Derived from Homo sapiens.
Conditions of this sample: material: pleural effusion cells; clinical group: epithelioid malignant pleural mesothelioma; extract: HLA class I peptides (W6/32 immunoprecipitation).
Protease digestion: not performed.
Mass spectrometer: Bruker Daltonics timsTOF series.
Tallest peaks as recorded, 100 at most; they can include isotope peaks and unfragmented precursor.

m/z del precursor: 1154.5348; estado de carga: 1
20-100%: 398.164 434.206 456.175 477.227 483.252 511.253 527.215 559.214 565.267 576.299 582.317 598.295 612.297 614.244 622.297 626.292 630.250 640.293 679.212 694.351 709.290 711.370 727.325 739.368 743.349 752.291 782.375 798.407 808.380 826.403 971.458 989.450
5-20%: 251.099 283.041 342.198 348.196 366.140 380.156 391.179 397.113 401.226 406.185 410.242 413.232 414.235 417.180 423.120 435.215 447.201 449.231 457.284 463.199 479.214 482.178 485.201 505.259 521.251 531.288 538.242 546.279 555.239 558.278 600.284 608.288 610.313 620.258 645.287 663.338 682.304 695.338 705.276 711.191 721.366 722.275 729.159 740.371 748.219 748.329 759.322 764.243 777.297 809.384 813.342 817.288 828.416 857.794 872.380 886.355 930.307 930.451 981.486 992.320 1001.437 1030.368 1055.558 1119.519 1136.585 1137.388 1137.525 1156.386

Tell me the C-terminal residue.
F, that is, phenylalanine.

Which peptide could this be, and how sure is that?
YYALEVSYF [0.99]

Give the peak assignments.
y7 828.42, b3 398.16, b4 511.25, b5 640.29, b6 739.37, b7 826.40, b8 989.45, y5-18 626.29, b5-18 622.30, b6-18 721.37, b7-18 808.38, b8-18 971.46, a4 483.25, a5 612.30, a6 711.37, a7 798.41, precursor-17 1137.53, internal-LEV 342.20, internal-YAL 348.20, internal-ALEV 413.23, internal-YALE 477.23, internal-EVSY 479.21, b6 13C 740.37, b7-18 13C 809.38

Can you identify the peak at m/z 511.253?
The ion b4 accounts for m/z 511.253: the first 4 residues (YYAL), charge 1+.

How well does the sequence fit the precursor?
-4.9 ppm, based on a calculated m/z of 1154.5405.

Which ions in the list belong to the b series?
b3, b4, b5, b6, b7 and b8.